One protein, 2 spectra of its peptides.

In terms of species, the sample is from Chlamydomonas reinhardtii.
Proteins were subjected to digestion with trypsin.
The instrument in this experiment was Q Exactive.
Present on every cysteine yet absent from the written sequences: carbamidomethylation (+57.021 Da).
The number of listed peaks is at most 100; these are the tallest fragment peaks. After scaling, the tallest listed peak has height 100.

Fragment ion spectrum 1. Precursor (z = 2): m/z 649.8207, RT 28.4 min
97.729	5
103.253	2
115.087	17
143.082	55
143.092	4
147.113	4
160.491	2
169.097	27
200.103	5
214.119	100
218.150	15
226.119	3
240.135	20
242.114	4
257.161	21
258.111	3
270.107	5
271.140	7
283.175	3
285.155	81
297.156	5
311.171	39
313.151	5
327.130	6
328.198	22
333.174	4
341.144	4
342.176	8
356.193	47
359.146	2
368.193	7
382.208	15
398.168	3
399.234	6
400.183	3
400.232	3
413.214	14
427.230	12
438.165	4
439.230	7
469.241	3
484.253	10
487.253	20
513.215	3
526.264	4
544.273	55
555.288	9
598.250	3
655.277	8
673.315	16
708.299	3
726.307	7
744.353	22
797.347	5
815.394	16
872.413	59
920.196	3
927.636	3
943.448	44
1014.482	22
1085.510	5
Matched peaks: 214.119 = b(3), 285.155 = b(4), 872.413 = y(10), 544.273 = y(6), 143.082 = b(2), 356.193 = b(5), 943.448 = y(11), 1014.482 = y(12), 744.353 = y(8), 328.198 = a(5), 257.161 = a(4), 487.253 = y(5), 115.087 = a(2), 815.394 = y(9), 673.315 = y(7), 218.150 = y(2), 427.230 = b(6), 484.253 = b(7), 555.288 = b(8), 271.140 = internal-AAAG, 327.130 = internal-GPGD, 399.234 = a(6), 200.103 = internal-AAG, 270.107 = internal-PGD, 526.264 = y(6)-H2O, 147.113 = y(1), 341.144 = internal-EGPG, 333.174 = y(3), 469.241 = y(5)-H2O
Suggested sequence: AAAAAAGAAEGPGDAK
Estimated confidence: confident, 99%

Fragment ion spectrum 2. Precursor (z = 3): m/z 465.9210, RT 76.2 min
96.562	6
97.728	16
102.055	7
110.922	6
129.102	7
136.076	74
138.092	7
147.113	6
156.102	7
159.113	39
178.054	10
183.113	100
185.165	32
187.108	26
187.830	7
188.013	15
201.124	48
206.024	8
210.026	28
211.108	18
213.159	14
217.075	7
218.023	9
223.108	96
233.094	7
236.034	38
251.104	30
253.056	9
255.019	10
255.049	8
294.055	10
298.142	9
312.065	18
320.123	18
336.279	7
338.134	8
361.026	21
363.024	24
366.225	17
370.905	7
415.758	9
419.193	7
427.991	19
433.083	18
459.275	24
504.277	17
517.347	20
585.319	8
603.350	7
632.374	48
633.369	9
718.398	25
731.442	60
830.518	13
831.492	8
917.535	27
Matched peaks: 136.076 = immonium Y, 731.442 = y(6), 632.374 = y(5), 201.124 = a(2), 917.535 = y(8), 459.275 = y(8)^2+, 517.347 = y(4), 211.108 = b(2)-H2O, 320.123 = internal-SYS-H2O, 366.225 = y(6)^2+, 830.518 = y(7), 415.758 = y(7)^2+, 298.142 = b(3)-H2O, 338.134 = internal-SYS, 102.055 = a(1), 129.102 = y(1)-H2O, 147.113 = y(1)
Suggested sequence: EVSYSVVDTLRK
Estimated confidence: confident, 99%

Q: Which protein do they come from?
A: Mitochondrial ribosomal protein S17 (CHLRE_07g337800v5, A0A2K3DKB4).

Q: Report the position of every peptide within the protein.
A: EVSYSVVDTLRK (68-79), AAAAAAGAAEGPGDAK (199-214).

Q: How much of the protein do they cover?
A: Covered: 28 of 220 residues = 13%.